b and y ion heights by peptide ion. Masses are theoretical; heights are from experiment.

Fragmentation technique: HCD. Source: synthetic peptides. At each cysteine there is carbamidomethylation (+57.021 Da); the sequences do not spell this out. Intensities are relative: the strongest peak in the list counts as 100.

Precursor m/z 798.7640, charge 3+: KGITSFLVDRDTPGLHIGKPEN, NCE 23
133.061: I = 10.0 y1
186.124: I = 6.7 b2
299.208: I = 14.7 b3
359.156: I = 100.0 y3
397.711: I = 11.0 y7^2
400.255: I = 4.5 b4
531.291: I = 11.3 y10^2
544.273: I = 28.7 y5
559.322: I = 3.8 b10^2
581.814: I = 19.4 y11^2
616.835: I = 21.0 b11^2
657.357: I = 17.3 y6
667.359: I = 15.0 b12^2
717.378: I = 21.0 y13^2
774.892: I = 6.4 y14^2
794.416: I = 13.5 y7
800.938: I = 22.6 b15^2
824.426: I = 12.8 y15^2
869.468: I = 41.0 b16^2
880.968: I = 13.1 y16^2
926.010: I = 38.5 b17^2
954.502: I = 17.5 y17^2
954.521: I = 17.5 b18^2
961.535: I = 10.1 b9
998.018: I = 17.7 y18^2
1018.568: I = 87.5 b19^2
1048.542: I = 29.1 y19^2
1105.084: I = 6.6 y20^2
1133.595: I = 41.6 y21^2
1162.621: I = 5.0 y11
1232.663: I = 6.7 b11

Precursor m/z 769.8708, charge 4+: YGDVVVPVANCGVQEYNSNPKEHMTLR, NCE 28
175.119: I = 4.7 y1
221.092: I = 3.2 b2
336.119: I = 25.6 b3
389.251: I = 1.9 y3
435.187: I = 22.0 b4
506.274: I = 15.1 y8^2
520.291: I = 1.6 y4
534.256: I = 33.2 b5
563.295: I = 1.6 y9^2
582.946: I = 1.7 y14^3
606.811: I = 3.6 y10^2
633.324: I = 29.2 b6
657.350: I = 4.3 y5
663.833: I = 5.3 y11^2
688.319: I = 6.2 y17^3
726.334: I = 5.0 y18^3
730.377: I = 4.7 b7
745.364: I = 15.2 y12^2
750.013: I = 5.2 y19^3
786.393: I = 3.0 y6
809.886: I = 16.4 y13^2
815.386: I = 100.0 y21^3
829.445: I = 3.5 b8
848.409: I = 20.5 y22^3
873.915: I = 33.8 y14^2
900.483: I = 2.5 b9
923.449: I = 4.5 y15^2
951.960: I = 23.1 y16^2
1011.540: I = 4.5 y8
1014.525: I = 2.0 b10
1031.975: I = 9.6 y17^2
1088.997: I = 10.5 y18^2
1124.515: I = 18.3 y19^2
1174.050: I = 3.2 y20^2
1174.556: I = 3.3 b11
1222.576: I = 6.2 y21^2
1231.578: I = 2.3 b12

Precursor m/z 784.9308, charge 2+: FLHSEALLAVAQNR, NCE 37
175.119: I = 21.1 y1
261.160: I = 2.9 b2
289.162: I = 5.8 y2
398.219: I = 50.2 b3
417.220: I = 6.5 y3
485.251: I = 7.6 b4
488.258: I = 20.4 y4
587.326: I = 19.3 y5
614.293: I = 6.9 b5
654.855: I = 10.2 y12^2
658.363: I = 45.9 y6
685.330: I = 10.9 b6
771.447: I = 45.4 y7
798.414: I = 6.4 b7
884.531: I = 35.4 y8
911.499: I = 2.9 b8
955.568: I = 49.2 y9
982.536: I = 1.7 b9
1084.611: I = 43.3 y10
1171.643: I = 100.0 y11
1308.702: I = 11.9 y12

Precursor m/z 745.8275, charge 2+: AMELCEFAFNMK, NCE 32
203.085: I = 79.8 b2
278.153: I = 18.9 y2
332.127: I = 82.6 b3
392.196: I = 45.5 y3
539.265: I = 47.0 y4
610.302: I = 44.1 y5
757.370: I = 53.0 y6
886.413: I = 40.7 y7
1046.443: I = 100.0 y8
1159.527: I = 45.9 y9

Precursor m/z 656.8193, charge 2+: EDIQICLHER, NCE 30
175.119: I = 15.3 y1
245.077: I = 38.9 b2
304.162: I = 20.2 y2
357.671: I = 2.8 y5^2
358.161: I = 16.4 b3
414.213: I = 4.9 y6^2
441.220: I = 34.9 y3
478.243: I = 14.2 y7^2
486.219: I = 19.0 b4
534.785: I = 25.2 y8^2
554.305: I = 24.8 y4
592.298: I = 7.6 y9^2
599.304: I = 6.5 b5
714.335: I = 100.0 y5
759.334: I = 2.0 b6
827.419: I = 82.5 y6
955.478: I = 47.1 y7
1009.477: I = 1.2 b8
1068.562: I = 7.1 y8
1138.520: I = 1.6 b9

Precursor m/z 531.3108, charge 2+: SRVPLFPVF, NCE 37
166.086: I = 12.2 y1
220.634: I = 1.2 b4^2
244.140: I = 3.6 b2
265.155: I = 3.3 y2
277.176: I = 0.5 b5^2
343.209: I = 5.0 b3
350.711: I = 3.0 b6^2
362.207: I = 8.2 y3
399.237: I = 3.1 b7^2
440.262: I = 1.6 b4
509.276: I = 0.6 y4
553.346: I = 31.8 b5
700.414: I = 100.0 b6
797.467: I = 1.3 b7
896.535: I = 5.4 b8

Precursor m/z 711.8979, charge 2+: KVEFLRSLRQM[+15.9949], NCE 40
166.053: I = 51.4 y1
228.171: I = 33.4 b2
357.213: I = 28.7 b3
387.237: I = 7.9 b6^2
487.295: I = 7.6 b8^2
504.282: I = 12.2 b4
565.346: I = 100.0 b9^2
617.366: I = 12.3 b5
629.375: I = 37.1 b10^2
650.329: I = 10.6 y5
773.467: I = 15.0 b6
860.499: I = 26.1 b7
973.583: I = 8.1 b8

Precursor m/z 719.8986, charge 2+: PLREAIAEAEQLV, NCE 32
118.086: I = 13.2 y1
211.144: I = 2.4 b2
231.170: I = 43.5 y2
340.708: I = 4.4 b6^2
359.229: I = 8.6 y3
367.245: I = 9.4 b3
376.227: I = 11.5 b7^2
440.748: I = 73.6 b8^2
476.267: I = 83.6 b9^2
488.271: I = 1.4 y4
496.288: I = 6.2 b4
540.788: I = 80.6 b10^2
567.325: I = 19.8 b5
604.817: I = 60.3 b11^2
661.359: I = 16.1 b12^2
680.409: I = 50.7 b6
751.446: I = 46.6 b7
880.489: I = 89.6 b8
951.526: I = 66.4 b9
1080.568: I = 100.0 b10
1208.627: I = 74.4 b11
1228.653: I = 1.1 y11
1321.711: I = 3.4 b12

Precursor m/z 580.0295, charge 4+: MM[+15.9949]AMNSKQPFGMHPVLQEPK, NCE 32
147.113: I = 20.3 y1
244.166: I = 41.3 y2
279.083: I = 12.5 b2
350.120: I = 11.3 b3
405.740: I = 19.6 y7^2
460.576: I = 5.0 y12^3
474.269: I = 100.0 y8^2
481.161: I = 2.7 b4
501.267: I = 4.3 y4
545.961: I = 1.5 y14^3
568.300: I = 10.0 y10^2
574.971: I = 1.6 y15^3
595.204: I = 2.3 b5
612.986: I = 1.6 y16^3
614.351: I = 12.7 y5
620.270: I = 1.9 b11^2
641.834: I = 10.5 y11^2
656.666: I = 2.9 y17^3
680.345: I = 15.8 y18^3
690.361: I = 44.9 y12^2
729.357: I = 7.8 y19^3
754.390: I = 1.7 y13^2
810.472: I = 39.4 y7
818.437: I = 2.9 y14^2
861.953: I = 2.4 y15^2
947.531: I = 29.9 y8
1135.593: I = 3.2 y10
1282.661: I = 1.6 y11

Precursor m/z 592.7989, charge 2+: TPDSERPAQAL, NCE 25
199.108: I = 13.7 b2
203.139: I = 18.3 y2
314.135: I = 7.3 b3
491.733: I = 47.8 b9^2
493.749: I = 8.4 y9^2
499.287: I = 12.9 y5
527.252: I = 100.0 b10^2
542.275: I = 66.1 y10^2
686.310: I = 15.4 b6
871.463: I = 14.0 y8
982.459: I = 20.0 b9
986.490: I = 37.7 y9

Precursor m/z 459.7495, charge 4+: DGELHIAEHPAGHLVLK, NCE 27
147.113: I = 19.4 y1
173.056: I = 15.6 b2
236.678: I = 6.4 y4^2
260.197: I = 19.1 y2
276.624: I = 1.3 b5^2
278.845: I = 16.1 y8^3
302.098: I = 17.2 b3
305.208: I = 1.9 y5^2
324.531: I = 7.1 y9^3
333.719: I = 1.6 y6^2
359.265: I = 13.0 y3
369.237: I = 3.4 y7^2
391.224: I = 6.3 y11^3
415.182: I = 1.5 b4
417.763: I = 100.0 y8^2
428.919: I = 9.0 y12^3
472.349: I = 11.9 y4
474.605: I = 53.0 y13^3
486.293: I = 7.3 y9^2
501.736: I = 14.7 b9^2
512.300: I = 43.6 y14^3
526.267: I = 3.2 b15^3
550.814: I = 2.8 y10^2
552.241: I = 7.4 b5
555.314: I = 14.6 y15^3
563.962: I = 3.0 b16^3
574.321: I = 52.4 y16^3
586.333: I = 19.8 y11^2
609.408: I = 1.9 y5
614.291: I = 3.3 b12^2
642.875: I = 22.5 y12^2
665.325: I = 8.5 b6
666.430: I = 13.0 y6
682.821: I = 22.3 b13^2
711.404: I = 6.6 y13^2
736.362: I = 3.6 b7
737.467: I = 9.7 y7
739.363: I = 5.6 b14^2
767.946: I = 1.6 y14^2
788.897: I = 2.6 b15^2
834.520: I = 14.6 y8
865.405: I = 14.0 b8
1002.464: I = 2.2 b9

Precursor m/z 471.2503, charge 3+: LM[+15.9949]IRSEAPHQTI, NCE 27
132.102: I = 20.7 y1
233.150: I = 23.8 y2
261.127: I = 14.2 b2
265.660: I = 5.3 b4^2
298.164: I = 1.5 y5^2
309.176: I = 0.8 b5^2
333.682: I = 1.0 y6^2
361.208: I = 8.4 y3
373.697: I = 12.7 b6^2
409.215: I = 12.4 b7^2
457.742: I = 5.0 b8^2
498.267: I = 4.4 y4
519.770: I = 13.1 y9^2
526.271: I = 39.0 b9^2
576.312: I = 100.0 y10^2
590.301: I = 38.2 b10^2
595.320: I = 20.0 y5
640.824: I = 64.4 b11^2
649.830: I = 93.0 y11^2
666.357: I = 7.0 y6
746.387: I = 7.3 b6
817.424: I = 19.0 b7
882.432: I = 2.5 y8
914.476: I = 2.5 b8
1051.535: I = 2.9 b9

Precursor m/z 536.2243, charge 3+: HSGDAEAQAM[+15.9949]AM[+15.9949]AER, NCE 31
175.119: I = 12.2 y1
225.098: I = 9.6 b2
297.139: I = 3.7 y5^2
299.117: I = 8.5 b6^2
304.162: I = 6.0 y2
334.635: I = 37.2 b7^2
370.657: I = 9.7 y6^2
375.199: I = 21.2 y3
397.147: I = 7.9 b4
398.665: I = 11.5 b8^2
406.175: I = 10.2 y7^2
434.183: I = 16.3 b9^2
468.184: I = 30.5 b5
470.205: I = 1.9 y8^2
507.701: I = 6.0 b10^2
522.234: I = 21.1 y4
593.271: I = 50.6 y5
597.226: I = 100.0 b6
668.263: I = 41.8 b7
740.307: I = 33.7 y6
796.322: I = 23.3 b8
811.344: I = 38.5 y7
867.359: I = 14.6 b9
939.402: I = 5.7 y8
1010.439: I = 1.7 y9

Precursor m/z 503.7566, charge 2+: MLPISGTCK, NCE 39
147.113: I = 6.2 y1
245.132: I = 10.3 b2
307.143: I = 37.3 y2
342.185: I = 0.5 b3
381.694: I = 12.1 y7^2
408.191: I = 10.9 y3
438.236: I = 4.8 y8^2
465.213: I = 15.4 y4
552.245: I = 100.0 y5
665.329: I = 34.6 y6
762.381: I = 36.0 y7
875.466: I = 1.2 y8